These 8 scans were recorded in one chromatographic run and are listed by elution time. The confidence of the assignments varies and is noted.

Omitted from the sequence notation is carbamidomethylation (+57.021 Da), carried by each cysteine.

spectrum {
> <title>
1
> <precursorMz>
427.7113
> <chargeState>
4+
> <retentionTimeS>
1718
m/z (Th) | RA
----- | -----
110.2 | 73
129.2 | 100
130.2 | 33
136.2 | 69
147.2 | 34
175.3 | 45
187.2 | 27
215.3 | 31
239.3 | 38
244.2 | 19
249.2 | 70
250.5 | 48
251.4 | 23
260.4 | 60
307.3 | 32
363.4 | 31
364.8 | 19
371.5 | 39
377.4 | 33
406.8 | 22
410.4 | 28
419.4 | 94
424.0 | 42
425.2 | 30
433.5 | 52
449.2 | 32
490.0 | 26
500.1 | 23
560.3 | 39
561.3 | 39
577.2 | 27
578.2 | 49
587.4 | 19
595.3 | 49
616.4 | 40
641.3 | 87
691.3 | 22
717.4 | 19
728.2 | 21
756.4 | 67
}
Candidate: ADPSELAAPELEDPPR picked at isotope +1
Certainty: 65%
Alternatives: ECSSLGIQVDDFLPK (10%)
Identified fragments, taking the likeliest candidate: y1 (175.3) | b2 (187.2) | b5 (500.1)

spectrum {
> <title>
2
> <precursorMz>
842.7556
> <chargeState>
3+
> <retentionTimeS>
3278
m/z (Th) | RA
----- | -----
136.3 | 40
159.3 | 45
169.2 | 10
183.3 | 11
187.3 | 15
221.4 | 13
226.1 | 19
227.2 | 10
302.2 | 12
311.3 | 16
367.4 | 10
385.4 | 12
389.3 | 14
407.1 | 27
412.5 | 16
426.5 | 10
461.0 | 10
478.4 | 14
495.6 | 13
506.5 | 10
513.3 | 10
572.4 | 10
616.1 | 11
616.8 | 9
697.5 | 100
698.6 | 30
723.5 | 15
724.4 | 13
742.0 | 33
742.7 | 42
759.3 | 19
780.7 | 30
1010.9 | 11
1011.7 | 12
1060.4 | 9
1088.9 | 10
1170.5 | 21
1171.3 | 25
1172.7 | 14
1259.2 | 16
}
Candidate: SVYGVTDETQ(+0.98)SQSPVHIPSQPIR
Certainty: 50%
Alternatives: SVYGVTDETQSQ(+0.98)SPVHIPSQPIR (30%)
Identified fragments, taking the likeliest candidate: y6 (697.5) | a2 (159.3) | immonium Y (136.3) | y21(3+) (780.7) | y6 M+1 (698.6) | b4 (407.1) | y21(2+) (1170.5) | b2 (187.3) | y13(2+) (723.5) | b4-H2O (389.3) | a5 (478.4) | y3 (385.4) | y18(2+) (1010.9) | y11(2+) (616.1) | b8(2+) (426.5) | y3-H2O (367.4) | b5 (506.5) | y10(2+) (572.4) | b2-H2O (169.2) | y4 (513.3) | y19(2+) (1060.4)

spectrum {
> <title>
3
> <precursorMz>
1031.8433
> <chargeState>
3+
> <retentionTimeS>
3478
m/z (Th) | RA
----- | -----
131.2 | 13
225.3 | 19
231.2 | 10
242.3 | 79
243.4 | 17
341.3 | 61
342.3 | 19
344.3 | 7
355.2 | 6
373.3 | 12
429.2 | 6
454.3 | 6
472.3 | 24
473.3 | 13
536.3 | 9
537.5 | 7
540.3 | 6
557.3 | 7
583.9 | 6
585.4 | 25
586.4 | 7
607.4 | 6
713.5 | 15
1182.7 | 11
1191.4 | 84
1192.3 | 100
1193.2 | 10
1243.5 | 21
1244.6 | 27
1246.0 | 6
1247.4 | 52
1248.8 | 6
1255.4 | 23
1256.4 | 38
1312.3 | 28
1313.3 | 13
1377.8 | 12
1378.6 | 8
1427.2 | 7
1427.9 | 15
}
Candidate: LQVMIQPSEDIVRPEN(+0.98)GPEQPQAGSSASK
Certainty: 65%
Alternatives: LQVMIQPSEDIVRPENGPEQ(+0.98)PQAGSSASK (10%); LQVMIQPSEDIVRPENGPEQPQ(+0.98)AGSSASK (10%)
Identified fragments, taking the likeliest candidate: y23(2+) (1191.4) | b2 (242.3) | b3 (341.3) | b5 (585.4) | b4 (472.3) | y24(2+) (1255.4) | b6 (713.5) | y6 (536.3) | y27(2+) (1427.2) | a5 (557.3) | b5 M+1 (586.4) | y7 (607.4) | y24-H2O(2+) (1246.0) | b4-H2O (454.3)

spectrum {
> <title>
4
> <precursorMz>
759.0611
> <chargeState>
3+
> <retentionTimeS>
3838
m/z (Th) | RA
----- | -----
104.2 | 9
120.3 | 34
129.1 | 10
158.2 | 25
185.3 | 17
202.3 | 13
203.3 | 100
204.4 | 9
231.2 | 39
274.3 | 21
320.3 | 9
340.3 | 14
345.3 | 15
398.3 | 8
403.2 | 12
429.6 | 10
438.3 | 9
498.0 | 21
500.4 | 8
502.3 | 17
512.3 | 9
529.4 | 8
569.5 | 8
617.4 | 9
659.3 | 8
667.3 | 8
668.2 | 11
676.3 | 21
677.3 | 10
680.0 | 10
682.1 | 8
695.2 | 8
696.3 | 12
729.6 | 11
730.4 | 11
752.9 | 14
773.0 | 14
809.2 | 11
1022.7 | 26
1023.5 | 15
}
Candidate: MVNSNLASVEELKEIDVEVR picked at isotope +1
Certainty: 90%
Identified fragments: a2 (203.3) | b2 (231.2) | y18(2+) (1022.7) | y1-NH3 (158.2) | y2 (274.3) | y4 (502.3) | b3 (345.3) | prec-H2O(3+) (752.9) | y13(2+) or b14(2+) (773.0) | y3(2+) (202.3) | y3 (403.2) | y12(2+) (729.6) | y6 or b7 (730.4) | y11(2+) (680.0) | y5 (617.4) | y18(3+) (682.1) | b6 (659.3)

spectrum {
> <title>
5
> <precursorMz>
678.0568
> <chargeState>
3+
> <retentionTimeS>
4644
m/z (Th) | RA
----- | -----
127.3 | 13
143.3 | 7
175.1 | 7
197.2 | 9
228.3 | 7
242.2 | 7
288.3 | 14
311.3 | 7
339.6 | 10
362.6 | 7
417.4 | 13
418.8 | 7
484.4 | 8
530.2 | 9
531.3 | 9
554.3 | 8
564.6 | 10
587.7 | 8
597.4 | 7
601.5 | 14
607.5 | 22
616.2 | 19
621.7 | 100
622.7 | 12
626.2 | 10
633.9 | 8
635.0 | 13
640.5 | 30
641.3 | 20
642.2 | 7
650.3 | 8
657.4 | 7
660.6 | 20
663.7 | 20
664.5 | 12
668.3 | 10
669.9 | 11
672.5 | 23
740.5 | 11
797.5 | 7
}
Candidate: IGPASQGLQK(+43.01)VLEALHSIK
Certainty: 20%
Alternatives: (+43.01)-IGPASQGLQKVLEALHSIK (15%)
Identified fragments, taking the likeliest candidate: y17(3+) (621.7) | y18(3+) (640.5) | y6 (668.3) | b6 (554.3) | y4 (484.4) | y5 (597.4) | a4 (311.3) | a2 (143.3) | y2-H2O (242.2) | y7 (797.5)

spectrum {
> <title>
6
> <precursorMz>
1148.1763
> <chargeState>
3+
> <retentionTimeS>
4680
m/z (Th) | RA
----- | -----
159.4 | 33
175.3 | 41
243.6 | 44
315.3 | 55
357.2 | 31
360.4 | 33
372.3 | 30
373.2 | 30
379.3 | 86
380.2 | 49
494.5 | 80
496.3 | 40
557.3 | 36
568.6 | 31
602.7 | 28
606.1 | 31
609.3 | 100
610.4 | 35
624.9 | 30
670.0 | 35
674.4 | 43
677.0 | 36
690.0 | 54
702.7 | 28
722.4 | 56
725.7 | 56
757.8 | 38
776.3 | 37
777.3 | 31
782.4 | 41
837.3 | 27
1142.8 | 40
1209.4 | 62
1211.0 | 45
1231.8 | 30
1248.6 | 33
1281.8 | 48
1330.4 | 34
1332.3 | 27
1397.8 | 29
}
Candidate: KADYQAVDDEIEANIEEIDANEEDIDDGFR picked at isotope +1
Certainty: 75%
Alternatives: KADYQAVDDEIEAN(+0.98)IEEIDANEEDIDDGFR (10%)
Identified fragments, taking the likeliest candidate: y5 (609.3) | y3 (379.3) | y4 (494.5) | y10 (1209.4) | y6 (722.4) | b3 (315.3) | y1 (175.3) | b7 (776.3) | y5 M+1 (610.4) | b11 (1248.6) | b10(2+) (568.6) | b11(2+) (624.9) | b11-NH3 (1231.8) | y7 (837.3)

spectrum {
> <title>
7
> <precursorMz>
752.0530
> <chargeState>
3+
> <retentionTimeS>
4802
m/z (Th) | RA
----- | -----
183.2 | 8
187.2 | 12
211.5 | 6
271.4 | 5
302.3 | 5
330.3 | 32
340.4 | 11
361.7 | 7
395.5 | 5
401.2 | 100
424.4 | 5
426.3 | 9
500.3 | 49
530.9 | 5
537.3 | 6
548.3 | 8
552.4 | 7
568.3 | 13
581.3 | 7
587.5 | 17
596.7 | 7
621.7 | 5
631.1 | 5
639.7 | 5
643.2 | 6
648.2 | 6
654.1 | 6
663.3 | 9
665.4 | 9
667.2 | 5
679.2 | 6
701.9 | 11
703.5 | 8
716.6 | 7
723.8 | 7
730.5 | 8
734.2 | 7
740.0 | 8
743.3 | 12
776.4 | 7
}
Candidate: QAAPALLGEPLEGTELDEMLR picked at isotope +1
Certainty: 90%
Identified fragments: y3-H2O (401.2) | y12(2+) (701.9) | y5 (663.3) | b7 (665.4) | b9(2+) (426.3) | y4 (548.3) | b6 (552.4) | y10(2+) (596.7) | y6 (776.4)

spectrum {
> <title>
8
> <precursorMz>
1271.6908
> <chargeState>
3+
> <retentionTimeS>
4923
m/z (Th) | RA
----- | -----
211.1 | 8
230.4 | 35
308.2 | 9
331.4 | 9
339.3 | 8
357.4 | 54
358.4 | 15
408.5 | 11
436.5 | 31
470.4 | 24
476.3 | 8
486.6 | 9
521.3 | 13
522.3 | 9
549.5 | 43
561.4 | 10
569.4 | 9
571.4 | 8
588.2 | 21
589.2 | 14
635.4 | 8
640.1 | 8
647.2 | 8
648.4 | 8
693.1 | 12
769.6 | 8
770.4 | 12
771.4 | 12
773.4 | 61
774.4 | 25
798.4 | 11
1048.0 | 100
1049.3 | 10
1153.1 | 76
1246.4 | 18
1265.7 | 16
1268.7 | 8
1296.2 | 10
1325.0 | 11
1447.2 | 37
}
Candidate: LSSSFGNLDPFGTGQPLPPLQIPQQSAQHSIVLPLK picked at isotope +1
Certainty: 40%
Alternatives: LSSSFGNLDPFGTGQPLPPLQ(+0.98)IPQQSAQHSIVLPLK (30%)
Identified fragments, taking the likeliest candidate: y19(2+) (1048.0) | y21(2+) (1153.1) | y14(2+) (773.4) | y3 (357.4) | y4 (470.4) | prec-H2O(3+) (1265.7) | y3 M+1 (358.4) | y24(2+) (1296.2) | b6-H2O (561.4) | y5 (569.4) | y3-H2O (339.3) | y7 (769.6)

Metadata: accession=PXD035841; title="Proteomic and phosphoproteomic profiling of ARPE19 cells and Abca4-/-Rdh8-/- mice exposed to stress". Species listed for the study: Homo sapiens and Mus musculus. Sample details: genotype: Abca4-/-Rdh8-/- double knockout; material: retina. Peptides were produced with trypsin as the protease. Note that the data were acquired on Orbitrap Fusion Lumos with HCD fragmentation. Expect fragment mass errors of up to 0.5 m/z.